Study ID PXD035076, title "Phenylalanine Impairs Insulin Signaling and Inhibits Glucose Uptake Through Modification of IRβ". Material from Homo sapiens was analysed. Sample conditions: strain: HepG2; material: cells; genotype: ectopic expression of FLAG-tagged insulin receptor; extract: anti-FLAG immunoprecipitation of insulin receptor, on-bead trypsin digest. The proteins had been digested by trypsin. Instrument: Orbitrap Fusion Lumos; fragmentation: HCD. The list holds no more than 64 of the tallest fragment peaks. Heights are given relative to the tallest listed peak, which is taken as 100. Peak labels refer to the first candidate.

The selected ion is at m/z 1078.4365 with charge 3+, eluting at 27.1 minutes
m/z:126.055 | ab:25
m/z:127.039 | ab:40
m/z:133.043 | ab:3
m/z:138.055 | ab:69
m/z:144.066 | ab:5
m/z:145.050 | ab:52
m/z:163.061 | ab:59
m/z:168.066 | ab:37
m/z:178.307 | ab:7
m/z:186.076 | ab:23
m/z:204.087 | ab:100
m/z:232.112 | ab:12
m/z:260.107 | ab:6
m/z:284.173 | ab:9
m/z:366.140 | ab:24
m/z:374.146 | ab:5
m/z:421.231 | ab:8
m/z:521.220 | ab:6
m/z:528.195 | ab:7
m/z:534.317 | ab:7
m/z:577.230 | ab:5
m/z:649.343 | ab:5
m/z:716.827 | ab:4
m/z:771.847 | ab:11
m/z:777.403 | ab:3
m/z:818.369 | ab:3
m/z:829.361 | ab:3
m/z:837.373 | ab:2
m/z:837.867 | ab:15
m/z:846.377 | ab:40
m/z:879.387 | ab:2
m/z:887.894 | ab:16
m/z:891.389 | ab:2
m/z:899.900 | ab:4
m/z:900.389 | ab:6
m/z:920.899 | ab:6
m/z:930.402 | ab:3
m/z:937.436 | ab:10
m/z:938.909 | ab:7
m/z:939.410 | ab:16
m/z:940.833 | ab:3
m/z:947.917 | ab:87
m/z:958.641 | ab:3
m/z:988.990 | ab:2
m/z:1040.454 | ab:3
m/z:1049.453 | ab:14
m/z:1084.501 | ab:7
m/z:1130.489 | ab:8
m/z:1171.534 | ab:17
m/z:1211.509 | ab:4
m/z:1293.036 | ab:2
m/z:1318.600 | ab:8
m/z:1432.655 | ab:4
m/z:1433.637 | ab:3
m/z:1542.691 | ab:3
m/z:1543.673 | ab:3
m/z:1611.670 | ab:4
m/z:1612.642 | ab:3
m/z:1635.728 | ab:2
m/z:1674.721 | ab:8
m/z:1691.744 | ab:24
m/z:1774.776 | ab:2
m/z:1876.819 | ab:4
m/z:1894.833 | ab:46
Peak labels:
284.17 y2 +HK
421.23 y3 +H
534.32 y4 +L
649.34 y5 +D
777.40 y6 +Q
937.44 y7 +C[+57.0215]
1084.50 y8 +F
1171.53 y9 +S
1318.60 y10 +F
1432.66 y11 +N
716.83 y11^2+
260.11 b2 +C[+57.0215]V
374.15 b3 +N
521.22 b4 +F
133.04 a1
232.11 a2
138.06 HexNAc fragment oxonium
144.07 HexNAc fragment oxonium
168.07 HexNAc-2H2O oxonium
186.08 HexNAc-H2O oxonium
204.09 HexNAc oxonium
366.14 HexHexNAc oxonium
528.20 Hex2HexNAc oxonium
846.38 Y0^2+
947.92 Y1^2+
1049.45 Y2^2+
1130.49 Y3^2+
1211.51 Y4^2+
1691.74 Y0
1894.83 Y1
Likeliest peptide: C[+57.0215]VN[+1540.5285]FSFC[+57.0215]QDLHHK selected as M+1 (90%)
Mods: carbamidomethylation on C1, an N-glycan of composition HexNAc2Hex7 on N3 and carbamidomethylation on C7 | Chemical formula: C131H202N24O66S2 | Monoisotopic mass: 3231.2629 Da | Matched intensity: 65% | Protein: Insulin receptor (INSR, P06213) | Location: 280-292 | Protein's organism: Homo sapiens | Order not shown by the fragments: C1-V2, H12-K13